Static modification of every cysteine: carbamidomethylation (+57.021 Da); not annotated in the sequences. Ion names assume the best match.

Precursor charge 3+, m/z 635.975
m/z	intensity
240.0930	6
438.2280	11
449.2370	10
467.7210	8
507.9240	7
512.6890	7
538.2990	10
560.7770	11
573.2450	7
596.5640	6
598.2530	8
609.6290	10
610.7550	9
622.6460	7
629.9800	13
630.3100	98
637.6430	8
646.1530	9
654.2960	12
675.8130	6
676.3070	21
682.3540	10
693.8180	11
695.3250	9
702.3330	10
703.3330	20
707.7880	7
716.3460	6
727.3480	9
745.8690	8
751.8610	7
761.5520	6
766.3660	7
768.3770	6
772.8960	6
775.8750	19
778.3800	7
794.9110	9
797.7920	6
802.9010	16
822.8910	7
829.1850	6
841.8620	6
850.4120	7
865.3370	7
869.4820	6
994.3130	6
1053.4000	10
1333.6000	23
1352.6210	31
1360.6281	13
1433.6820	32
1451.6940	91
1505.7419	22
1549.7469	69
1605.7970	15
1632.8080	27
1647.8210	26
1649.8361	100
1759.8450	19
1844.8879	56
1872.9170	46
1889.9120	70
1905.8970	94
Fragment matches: none
Top candidate: no confident match
Precursor neutral mass: 1904.903 Da

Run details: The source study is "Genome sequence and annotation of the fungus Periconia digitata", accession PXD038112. The sample originates from Periconia digitata. Sample conditions: strain: Y3 (CNCM I-4278); material: mycelium. Cleavage enzyme: trypsin. Spectra from timsTOF Pro.